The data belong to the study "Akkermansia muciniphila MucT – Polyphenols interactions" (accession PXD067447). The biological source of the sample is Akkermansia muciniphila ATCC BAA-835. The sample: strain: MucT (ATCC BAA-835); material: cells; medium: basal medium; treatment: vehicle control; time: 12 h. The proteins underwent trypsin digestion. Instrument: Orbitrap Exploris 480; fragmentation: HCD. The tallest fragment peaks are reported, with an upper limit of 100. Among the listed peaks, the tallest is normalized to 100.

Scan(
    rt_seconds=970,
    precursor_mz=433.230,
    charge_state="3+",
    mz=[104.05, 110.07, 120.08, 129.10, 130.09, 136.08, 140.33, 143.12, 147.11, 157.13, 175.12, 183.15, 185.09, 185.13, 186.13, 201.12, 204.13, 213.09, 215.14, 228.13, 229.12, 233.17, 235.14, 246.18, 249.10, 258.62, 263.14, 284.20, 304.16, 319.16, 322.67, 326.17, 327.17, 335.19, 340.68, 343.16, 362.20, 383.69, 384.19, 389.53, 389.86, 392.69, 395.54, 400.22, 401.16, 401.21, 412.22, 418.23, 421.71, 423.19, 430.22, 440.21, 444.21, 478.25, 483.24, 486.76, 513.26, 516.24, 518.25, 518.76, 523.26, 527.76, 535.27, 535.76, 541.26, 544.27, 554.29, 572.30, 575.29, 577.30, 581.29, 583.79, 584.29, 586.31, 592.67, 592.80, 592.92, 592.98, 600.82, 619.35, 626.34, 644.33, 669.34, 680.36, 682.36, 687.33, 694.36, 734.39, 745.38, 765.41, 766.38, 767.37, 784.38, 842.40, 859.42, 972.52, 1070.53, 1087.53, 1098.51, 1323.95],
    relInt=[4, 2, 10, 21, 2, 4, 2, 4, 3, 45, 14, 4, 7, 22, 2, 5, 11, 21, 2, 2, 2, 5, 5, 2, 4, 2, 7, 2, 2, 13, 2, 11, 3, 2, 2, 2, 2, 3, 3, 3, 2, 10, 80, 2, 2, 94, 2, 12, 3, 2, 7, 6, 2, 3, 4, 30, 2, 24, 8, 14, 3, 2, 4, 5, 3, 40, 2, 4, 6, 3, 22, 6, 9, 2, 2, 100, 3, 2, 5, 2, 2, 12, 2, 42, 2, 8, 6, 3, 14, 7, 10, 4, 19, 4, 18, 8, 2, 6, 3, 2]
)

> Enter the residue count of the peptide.
11 residues in total.

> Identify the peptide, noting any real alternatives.
LPDLNTKDPER - 0.99

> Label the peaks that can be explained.
175.12: y1
304.16: y2
401.21: y3
516.24: y4
258.62: y4(2+)
644.33: y5
322.67: y5(2+)
745.38: y6
859.42: y7
430.22: y7(2+)
972.52: y8
486.76: y8(2+)
1087.53: y9
544.27: y9(2+)
592.80: y10(2+)
395.54: y10(3+)
326.17: b3
384.19: y3-NH3
842.40: y7-NH3
421.71: y7-NH3(2+)
478.25: y8-NH3(2+)
535.27: y9-H2O(2+)
535.76: y9-NH3(2+)
583.79: y10-H2O(2+)
584.29: y10-NH3(2+)
765.41: b7-NH3
183.15: a2
185.09: internal PD-CO
201.12: internal DL-CO
213.09: internal PD
228.13: internal LN
229.12: internal DL
343.16: internal DLN
440.21: internal PDLN
444.21: internal DLNT
541.26: internal PDLNT